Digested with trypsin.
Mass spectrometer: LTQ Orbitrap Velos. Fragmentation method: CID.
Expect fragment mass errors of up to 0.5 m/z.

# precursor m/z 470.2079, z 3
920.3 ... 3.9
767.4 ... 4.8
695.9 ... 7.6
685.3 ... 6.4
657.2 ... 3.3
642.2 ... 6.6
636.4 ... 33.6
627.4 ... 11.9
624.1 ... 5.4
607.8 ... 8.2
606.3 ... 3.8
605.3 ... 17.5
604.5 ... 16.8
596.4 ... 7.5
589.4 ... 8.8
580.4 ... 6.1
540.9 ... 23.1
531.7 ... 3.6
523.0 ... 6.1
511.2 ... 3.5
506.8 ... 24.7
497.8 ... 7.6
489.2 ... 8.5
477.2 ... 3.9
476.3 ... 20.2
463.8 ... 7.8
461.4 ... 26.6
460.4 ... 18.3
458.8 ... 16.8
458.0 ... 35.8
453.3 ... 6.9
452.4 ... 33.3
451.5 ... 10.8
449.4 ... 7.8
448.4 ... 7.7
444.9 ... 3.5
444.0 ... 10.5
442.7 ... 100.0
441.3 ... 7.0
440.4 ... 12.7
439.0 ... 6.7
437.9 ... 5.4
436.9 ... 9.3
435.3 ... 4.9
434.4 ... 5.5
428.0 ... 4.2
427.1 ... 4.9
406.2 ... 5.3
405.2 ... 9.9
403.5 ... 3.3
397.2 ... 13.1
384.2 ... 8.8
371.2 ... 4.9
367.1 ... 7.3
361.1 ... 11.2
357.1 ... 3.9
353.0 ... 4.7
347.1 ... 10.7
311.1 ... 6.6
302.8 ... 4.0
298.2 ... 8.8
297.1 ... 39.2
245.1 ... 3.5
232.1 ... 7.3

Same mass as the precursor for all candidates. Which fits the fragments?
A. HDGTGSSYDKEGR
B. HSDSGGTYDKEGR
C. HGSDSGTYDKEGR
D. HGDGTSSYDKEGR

Answer: C

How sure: 0.99
Labelled peaks: 232.1 = y2 | 361.1 = y3 | 489.2 = y4 | 604.5 = y5 | 767.4 = y6 | 384.2 = y6^2 | 506.8 = y9^2 | 607.8 = y11^2 | 636.4 = y12^2 | 397.2 = b4 | 642.2 = b7 | 920.3 = b9 | 589.4 = b11^2 | 627.4 = y12-H2O^2